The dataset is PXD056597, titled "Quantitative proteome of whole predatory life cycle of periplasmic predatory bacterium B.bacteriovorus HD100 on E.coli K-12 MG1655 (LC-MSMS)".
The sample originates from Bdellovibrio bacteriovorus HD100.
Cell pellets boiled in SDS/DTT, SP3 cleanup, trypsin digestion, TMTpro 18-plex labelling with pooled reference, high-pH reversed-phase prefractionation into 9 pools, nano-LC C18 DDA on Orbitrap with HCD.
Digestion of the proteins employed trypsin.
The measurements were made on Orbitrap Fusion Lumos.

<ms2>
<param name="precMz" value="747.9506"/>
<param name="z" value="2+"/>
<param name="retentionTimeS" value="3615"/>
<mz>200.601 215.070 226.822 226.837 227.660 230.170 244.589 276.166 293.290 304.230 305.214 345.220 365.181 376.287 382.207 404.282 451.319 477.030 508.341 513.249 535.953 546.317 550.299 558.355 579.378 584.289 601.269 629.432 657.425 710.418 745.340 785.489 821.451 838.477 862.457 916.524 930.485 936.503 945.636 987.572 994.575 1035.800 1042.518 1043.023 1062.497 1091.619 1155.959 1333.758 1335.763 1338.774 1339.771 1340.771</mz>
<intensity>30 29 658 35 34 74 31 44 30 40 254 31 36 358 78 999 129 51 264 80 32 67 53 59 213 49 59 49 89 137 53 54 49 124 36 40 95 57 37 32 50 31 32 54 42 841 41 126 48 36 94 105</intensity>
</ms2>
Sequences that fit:
* (+304.21)-VPGVQMAGK(+304.21), near certain, 99%
Modifications: a TMTpro tag on the N-terminus and a TMTpro tag on K9; Monoisotopic mass: 1493.8885 Da; Error: -1.2 ppm; Explained intensity: 65%; Bonds covered: 8 of 8; Protein match: Penicillin-binding protein (Bd2460, Q6MKD9); Protein positions: 551-559; Organism: Bdellovibrio bacteriovorus; Measured neutral mass: 1493.887 Da; Order not shown by the fragments: none
Fragment assignments: tag ion (305.214), a1 (376.287), int(PGVQ) (382.207), b1 (404.282), y1 (451.319), y2 (508.341), int(PGVQM) (513.249), y8++ (546.317), b3 (558.355), y3 (579.378), int(PGVQMA) (584.289), a4 (629.432), b4 (657.425), y4 (710.418), b5 (785.489), y5-NH3 (821.451), y5 (838.477), b6 (916.524), y7 (994.575), y8 (1091.619)